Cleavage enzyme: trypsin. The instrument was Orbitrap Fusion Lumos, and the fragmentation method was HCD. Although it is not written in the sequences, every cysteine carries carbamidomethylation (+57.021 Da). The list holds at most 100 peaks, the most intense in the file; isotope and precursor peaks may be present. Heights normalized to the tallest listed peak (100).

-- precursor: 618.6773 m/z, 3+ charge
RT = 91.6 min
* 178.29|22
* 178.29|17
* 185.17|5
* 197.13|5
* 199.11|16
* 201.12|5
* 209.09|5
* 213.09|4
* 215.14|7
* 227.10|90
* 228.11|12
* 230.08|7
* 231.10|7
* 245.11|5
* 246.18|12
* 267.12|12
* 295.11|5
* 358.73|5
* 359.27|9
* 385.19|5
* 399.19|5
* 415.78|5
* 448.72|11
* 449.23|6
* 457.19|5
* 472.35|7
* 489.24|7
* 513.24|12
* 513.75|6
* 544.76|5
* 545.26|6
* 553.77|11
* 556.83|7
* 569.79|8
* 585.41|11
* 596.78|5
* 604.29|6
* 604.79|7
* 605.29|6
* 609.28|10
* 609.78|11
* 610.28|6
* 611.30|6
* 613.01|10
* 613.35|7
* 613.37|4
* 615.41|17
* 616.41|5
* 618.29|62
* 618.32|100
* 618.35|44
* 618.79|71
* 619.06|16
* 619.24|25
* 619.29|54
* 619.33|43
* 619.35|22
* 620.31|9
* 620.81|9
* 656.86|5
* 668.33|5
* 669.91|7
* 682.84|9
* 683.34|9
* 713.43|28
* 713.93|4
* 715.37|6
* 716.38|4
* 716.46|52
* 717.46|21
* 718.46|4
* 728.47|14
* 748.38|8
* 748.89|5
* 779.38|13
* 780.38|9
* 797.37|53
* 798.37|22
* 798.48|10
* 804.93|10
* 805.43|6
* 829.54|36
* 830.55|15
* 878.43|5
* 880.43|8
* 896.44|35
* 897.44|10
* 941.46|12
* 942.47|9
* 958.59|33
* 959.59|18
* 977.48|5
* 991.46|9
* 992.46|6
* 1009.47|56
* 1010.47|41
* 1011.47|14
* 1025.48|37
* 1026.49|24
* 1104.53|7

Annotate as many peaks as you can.
246.18 (y2) | 359.27 (y3) | 472.35 (y4) | 615.41 (y5) | 716.46 (y6) | 358.73 (y6++) | 829.54 (y7) | 958.59 (y8) | 197.13 (b2) | 668.33 (b7) | 797.37 (b8) | 896.44 (b9) | 1025.48 (b10) | 878.43 (b9-H2O) | 616.41 (y5 iso1) | 717.46 (y6 iso1) | 718.46 (y6 iso2) | 798.37 (b8 iso1) | 830.55 (y7 iso1) | 897.44 (b9 iso1) | 959.59 (y8 iso1) | 1026.49 (b10 iso1)

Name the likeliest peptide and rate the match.
VPDIGADEVEITE(me)ILVK
Chance of being right: 85%

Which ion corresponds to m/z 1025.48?
m/z 1025.48, ion b10, the first 10 residues (VPDIGADEVE), charge 1+.

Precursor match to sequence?
The deviation from the calculated m/z of 618.6751 is +3.6 ppm.

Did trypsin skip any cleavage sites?
None.

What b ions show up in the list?
b2, b7, b8, b9 and b10.